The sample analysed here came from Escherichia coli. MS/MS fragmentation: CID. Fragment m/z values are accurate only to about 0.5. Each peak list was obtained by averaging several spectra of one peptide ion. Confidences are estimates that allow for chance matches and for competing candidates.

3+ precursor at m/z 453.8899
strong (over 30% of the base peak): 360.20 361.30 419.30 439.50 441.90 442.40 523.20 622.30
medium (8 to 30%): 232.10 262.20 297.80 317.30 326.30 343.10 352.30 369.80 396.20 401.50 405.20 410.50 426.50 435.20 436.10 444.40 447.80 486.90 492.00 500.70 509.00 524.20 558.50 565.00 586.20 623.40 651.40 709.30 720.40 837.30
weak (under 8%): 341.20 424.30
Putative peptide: AWHAGVSQYQGR
How sure: 99%
Formula: C60H86N20O17
Protein: 1,6-anhydro-N-acetylmuramyl-L-alanine amidase AmpD (ampD, P13016)
Residues: 94-105
Residues whose order the peaks leave open: A1-A4, G5-V6, Q8-Y9, G11-R12
Peak labels: y2 +GR at 232.10 | y3 +Q at 360.20 | y5 +QY at 651.40 | y5++ at 326.30 | y6++ +S at 369.80 | y8++ +GV at 447.80 | b6 at 622.30 | b7 +S at 709.30 | b9++ +QY at 500.70 | b10++ +Q at 565.00 | y11-H2O+++ at 424.30 | b5++ or y4++ at 262.20 | y7++ or b8++ at 419.30 | y4 or b5 at 523.20 | y7 or b8 at 837.30 | b6 isotope at 623.40